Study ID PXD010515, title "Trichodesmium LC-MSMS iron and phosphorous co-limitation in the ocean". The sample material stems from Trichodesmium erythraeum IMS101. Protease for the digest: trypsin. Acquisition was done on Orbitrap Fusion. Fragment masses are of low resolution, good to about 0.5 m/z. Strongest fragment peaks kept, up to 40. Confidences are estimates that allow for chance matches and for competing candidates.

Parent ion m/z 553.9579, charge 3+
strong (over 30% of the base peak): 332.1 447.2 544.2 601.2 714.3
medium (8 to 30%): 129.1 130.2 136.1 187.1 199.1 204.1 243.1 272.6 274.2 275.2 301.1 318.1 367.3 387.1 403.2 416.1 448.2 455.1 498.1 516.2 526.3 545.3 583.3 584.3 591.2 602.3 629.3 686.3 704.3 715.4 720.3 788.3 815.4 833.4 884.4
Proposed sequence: IESGEIFGLLGPN[Deamidated]GAGK [98%]
Modified residues: deamidation on N13
Formula: C74H118N18O25
Error: +0.2 ppm
Bonds covered: 13 of 16
Organism: Trichodesmium erythraeum
Precursor neutral mass: 1658.852 Da
Residues the ladder does not order: I1-E2, S3-G4, G16-K17
Explained peaks: 601.2: y7, 447.2: y5, 544.2: y6, 714.3: y8, 332.1: y4, 833.4: b8, 629.3: b6, 526.3: y6-H2O, 498.1: b5-H2O, 272.6: y6(2+), 516.2: b5, 602.3: y7 M+1, 545.3: y6 M+1, 448.2: y5 M+1, 243.1: b2, 583.3: y7-H2O, 387.1: b4, 204.1: y2, 715.4: y8 M+1, 129.1: y1-H2O, 275.2: y3, 187.1: y2-NH3, 884.4: y10, 301.1: y7(2+)